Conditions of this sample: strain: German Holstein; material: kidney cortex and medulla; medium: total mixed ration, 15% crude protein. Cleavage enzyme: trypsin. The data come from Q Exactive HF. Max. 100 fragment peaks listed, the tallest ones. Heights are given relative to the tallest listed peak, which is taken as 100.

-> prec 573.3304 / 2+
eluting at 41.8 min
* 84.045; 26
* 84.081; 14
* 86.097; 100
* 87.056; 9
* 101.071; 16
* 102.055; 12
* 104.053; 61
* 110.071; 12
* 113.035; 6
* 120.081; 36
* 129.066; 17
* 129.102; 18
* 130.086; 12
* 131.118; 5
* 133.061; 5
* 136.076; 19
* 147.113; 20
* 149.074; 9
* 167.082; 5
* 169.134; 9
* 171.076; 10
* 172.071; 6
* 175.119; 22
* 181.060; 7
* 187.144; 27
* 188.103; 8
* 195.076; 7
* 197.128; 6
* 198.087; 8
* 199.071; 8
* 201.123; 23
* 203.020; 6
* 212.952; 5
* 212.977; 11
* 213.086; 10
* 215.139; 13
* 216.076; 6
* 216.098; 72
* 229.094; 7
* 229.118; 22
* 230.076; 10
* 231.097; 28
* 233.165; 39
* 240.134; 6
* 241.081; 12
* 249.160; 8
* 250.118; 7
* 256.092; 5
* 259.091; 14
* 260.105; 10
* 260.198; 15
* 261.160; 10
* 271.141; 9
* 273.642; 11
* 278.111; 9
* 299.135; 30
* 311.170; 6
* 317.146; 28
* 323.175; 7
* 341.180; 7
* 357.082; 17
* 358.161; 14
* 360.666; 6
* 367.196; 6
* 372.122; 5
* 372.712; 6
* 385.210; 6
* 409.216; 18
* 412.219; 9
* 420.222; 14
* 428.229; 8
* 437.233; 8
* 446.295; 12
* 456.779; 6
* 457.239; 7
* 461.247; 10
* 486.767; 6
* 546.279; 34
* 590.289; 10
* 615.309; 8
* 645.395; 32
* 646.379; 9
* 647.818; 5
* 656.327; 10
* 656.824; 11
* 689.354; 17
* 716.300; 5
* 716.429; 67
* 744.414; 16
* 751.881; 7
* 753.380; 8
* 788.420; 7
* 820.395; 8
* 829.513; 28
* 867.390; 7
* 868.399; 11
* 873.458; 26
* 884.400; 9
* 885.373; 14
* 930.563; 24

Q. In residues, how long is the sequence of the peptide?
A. 11 residues in total.

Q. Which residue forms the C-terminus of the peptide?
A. Lysine [K].

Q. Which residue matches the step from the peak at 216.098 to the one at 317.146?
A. The step is 101.048; threonine (T) has residue mass 101.048 and matches it.

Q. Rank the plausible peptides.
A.
* TNTLAAQSVIK: 99%

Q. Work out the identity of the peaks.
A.
- y1, 147.113
- y2, 260.198
- y4, 446.295
- y6, 645.395
- y7, 716.429
- y8, 829.513
- y9, 930.563
- b2, 216.098
- b3, 317.146
- y1-H2O, 129.102
- y1-NH3, 130.086
- y9-H2O++, 456.779
- b2-H2O, 198.087
- b2-NH3, 199.071
- b3-H2O, 299.135
- b4-H2O, 412.219
- a2, 188.103
- int(AAQ), 271.141
- immonium Q-NH3, 84.045
- immonium K-NH3, 84.081
- immonium L/I, 86.097
- immonium N, 87.056
- immonium Q, 101.071
Probable second peptide in the scan: EEMQNNVEVVHAYR [z=3] - y1 175.119, b2 259.091, y3 409.216, y4 546.279, y6 744.414, y7 873.458